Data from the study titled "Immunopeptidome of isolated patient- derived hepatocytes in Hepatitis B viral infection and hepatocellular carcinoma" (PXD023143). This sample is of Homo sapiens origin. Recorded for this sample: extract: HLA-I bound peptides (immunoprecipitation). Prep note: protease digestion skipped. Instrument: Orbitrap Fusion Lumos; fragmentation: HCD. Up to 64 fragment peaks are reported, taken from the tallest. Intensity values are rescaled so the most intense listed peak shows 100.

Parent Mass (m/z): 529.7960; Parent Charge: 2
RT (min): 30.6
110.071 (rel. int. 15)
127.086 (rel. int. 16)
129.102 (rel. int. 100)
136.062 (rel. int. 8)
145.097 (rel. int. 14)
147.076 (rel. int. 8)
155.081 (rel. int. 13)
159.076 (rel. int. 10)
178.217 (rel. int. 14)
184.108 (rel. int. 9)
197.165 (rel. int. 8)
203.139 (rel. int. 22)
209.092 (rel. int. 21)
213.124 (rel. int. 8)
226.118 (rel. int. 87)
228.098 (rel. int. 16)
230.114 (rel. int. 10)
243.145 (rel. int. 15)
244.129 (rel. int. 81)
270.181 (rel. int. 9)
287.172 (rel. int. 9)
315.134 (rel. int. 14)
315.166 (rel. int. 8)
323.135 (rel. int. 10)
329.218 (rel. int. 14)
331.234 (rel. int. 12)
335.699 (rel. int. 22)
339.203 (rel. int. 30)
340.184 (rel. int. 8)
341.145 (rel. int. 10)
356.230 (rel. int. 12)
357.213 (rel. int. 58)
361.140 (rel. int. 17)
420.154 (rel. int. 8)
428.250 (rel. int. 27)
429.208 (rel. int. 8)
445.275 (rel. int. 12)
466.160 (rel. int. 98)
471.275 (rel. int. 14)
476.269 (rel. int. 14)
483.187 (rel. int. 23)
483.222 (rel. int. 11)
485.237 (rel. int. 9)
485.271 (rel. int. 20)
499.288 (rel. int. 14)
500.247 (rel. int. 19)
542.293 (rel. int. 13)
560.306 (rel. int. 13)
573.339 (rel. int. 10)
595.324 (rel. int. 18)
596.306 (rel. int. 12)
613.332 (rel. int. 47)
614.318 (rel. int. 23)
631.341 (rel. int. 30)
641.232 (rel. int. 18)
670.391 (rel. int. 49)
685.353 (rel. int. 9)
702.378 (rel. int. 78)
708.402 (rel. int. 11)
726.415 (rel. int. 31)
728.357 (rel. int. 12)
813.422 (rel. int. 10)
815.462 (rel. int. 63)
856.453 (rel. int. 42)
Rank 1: DKIAADNKLA - high
Modified residues: none | Formula: C45H79N13O16 | Precursor error: +0.6 ppm | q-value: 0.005 | From protein: Immunoglobulin G-binding protein A (spa, P38507) | Protein's organism: Staphylococcus aureus | Observed mass: 1057.577 Da
Peaks accounted for: 203.14 -> y2 +LA | 331.23 -> y3 +K | 445.28 -> y4 +N | 560.31 -> y5 +D | 631.34 -> y6 +A | 702.38 -> y7 +A | 815.46 -> y8 +I | 244.13 -> b2 +DK | 357.21 -> b3 +I | 428.25 -> b4 +A | 499.29 -> b5 +A | 614.32 -> b6 +D | 728.36 -> b7 +N | 856.45 -> b8 +K | 485.27 -> b9++ +L | 542.29 -> y5-H2O | 613.33 -> y6-H2O | 685.35 -> y7-NH3 | 226.12 -> b2-H2O | 339.20 -> b3-H2O | 340.18 -> b3-NH3 | 596.31 -> b6-H2O | 476.27 -> b9-H2O++ | 329.22 -> a3 | 243.15 -> internal NK | 356.23 -> internal NKL | 429.21 -> internal ADNK